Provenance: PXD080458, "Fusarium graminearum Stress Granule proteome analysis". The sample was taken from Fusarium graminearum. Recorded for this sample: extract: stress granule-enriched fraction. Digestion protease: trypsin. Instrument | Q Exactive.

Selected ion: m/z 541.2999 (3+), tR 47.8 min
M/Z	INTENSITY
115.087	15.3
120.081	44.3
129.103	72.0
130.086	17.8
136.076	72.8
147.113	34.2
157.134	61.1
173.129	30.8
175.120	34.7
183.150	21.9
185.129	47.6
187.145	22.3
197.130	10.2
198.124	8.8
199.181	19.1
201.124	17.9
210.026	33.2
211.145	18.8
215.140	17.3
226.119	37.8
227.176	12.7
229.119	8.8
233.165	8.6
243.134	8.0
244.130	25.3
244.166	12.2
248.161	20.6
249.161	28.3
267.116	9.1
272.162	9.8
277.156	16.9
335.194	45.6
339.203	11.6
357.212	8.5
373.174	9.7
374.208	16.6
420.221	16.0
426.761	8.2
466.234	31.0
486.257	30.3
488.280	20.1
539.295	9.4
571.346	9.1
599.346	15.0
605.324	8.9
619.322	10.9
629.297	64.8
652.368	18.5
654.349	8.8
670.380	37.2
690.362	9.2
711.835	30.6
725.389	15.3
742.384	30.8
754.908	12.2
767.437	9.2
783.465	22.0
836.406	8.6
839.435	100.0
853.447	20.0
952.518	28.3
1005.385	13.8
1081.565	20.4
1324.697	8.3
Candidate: LAIDKELPLYMSTK (0.99)
Modified residues: none; Elemental formula: C74H124N16O22S; Theoretical neutral mass: 1620.8797 Da; Share of listed intensity explained: 66%; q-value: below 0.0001; Protein: Isocitrate dehydrogenase [NADP] (FUG_LOCUS34940, A0A4U9EII2); Residues: 251-264; Neutral mass: 1620.878 Da
Marked peaks:
- y1-H2O, 129.103
- y1-NH3, 130.086
- imm. Y, 136.076
- y1, 147.113
- a2, 157.134
- int LP-CO, 183.150
- b2, 185.129
- int ID-CO, 201.124
- int LP, 211.145
- int EL-CO, 215.140
- int ID, 229.119
- int EL, 243.134
- int DK, 244.130
- y2, 248.161
- int LY-CO, 249.161
- int LY, 277.156
- y3, 335.194
- int IDK, 357.212
- int DKE, 373.174
- int PLY, 374.208
- y7 2+, 420.221
- y4, 466.234
- int IDKE, 486.257
- y5, 629.297
- b6-H2O, 652.368
- b6, 670.380
- y6, 742.384
- y13 2+, 754.908
- b7, 783.465
- y7, 839.435
- y8, 952.518
- y9, 1081.565
- y11, 1324.697